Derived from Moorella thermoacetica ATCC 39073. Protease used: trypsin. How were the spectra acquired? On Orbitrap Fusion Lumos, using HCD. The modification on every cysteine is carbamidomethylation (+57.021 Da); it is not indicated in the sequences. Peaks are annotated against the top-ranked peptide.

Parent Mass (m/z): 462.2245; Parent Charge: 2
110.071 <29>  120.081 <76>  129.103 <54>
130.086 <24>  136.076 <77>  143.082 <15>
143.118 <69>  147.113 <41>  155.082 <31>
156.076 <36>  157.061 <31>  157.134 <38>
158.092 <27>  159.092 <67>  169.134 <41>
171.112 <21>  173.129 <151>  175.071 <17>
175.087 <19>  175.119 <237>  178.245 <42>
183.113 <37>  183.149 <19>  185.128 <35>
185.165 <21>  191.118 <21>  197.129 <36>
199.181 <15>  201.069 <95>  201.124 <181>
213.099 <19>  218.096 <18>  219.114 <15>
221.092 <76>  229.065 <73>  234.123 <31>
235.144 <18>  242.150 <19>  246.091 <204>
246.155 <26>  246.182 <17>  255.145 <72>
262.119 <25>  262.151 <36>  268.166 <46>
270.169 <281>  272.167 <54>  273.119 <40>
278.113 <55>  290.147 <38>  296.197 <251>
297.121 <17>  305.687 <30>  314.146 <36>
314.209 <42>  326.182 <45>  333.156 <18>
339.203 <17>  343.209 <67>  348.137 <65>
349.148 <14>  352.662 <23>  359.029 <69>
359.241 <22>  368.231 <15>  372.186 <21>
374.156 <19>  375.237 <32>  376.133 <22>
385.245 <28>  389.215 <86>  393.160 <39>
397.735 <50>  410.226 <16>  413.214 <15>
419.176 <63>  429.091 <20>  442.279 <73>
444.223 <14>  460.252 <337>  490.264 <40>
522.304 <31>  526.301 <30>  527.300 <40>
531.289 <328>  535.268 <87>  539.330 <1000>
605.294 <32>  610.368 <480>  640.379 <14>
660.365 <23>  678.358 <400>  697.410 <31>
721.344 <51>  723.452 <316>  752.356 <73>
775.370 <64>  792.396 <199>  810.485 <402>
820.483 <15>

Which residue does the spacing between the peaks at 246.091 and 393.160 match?
Subtraction gives 147.069, which matches the residue mass of phenylalanine (F) (147.068).

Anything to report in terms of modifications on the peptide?
None to report.

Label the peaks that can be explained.
* 678.358 = y6
* 460.252 = y4
* 531.289 = y5
* 175.119 = y1
* 246.091 = b2
* 792.396 = y7
* 389.215 = y3
* 120.081 = Imm-F
* 229.065 = b2-NH3
* 775.370 = y7-NH3
* 273.119 = y2-NH3
* 393.160 = b3
* 290.147 = y2
* 158.092 = y1-NH3
* 376.133 = b3-NH3
* 372.186 = y3-NH3
* 242.150 = int. AAV
* 333.156 = int. NFA
* 218.096 = a2

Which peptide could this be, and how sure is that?
1) MNFAAVDR [almost certain, 99%]

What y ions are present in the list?
y1, y2, y3, y4, y5, y6 and y7.

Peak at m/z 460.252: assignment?
mz=460.252; ion=y4; description=the last 4 residues (AVDR), charge 1+

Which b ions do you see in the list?
b2 and b3.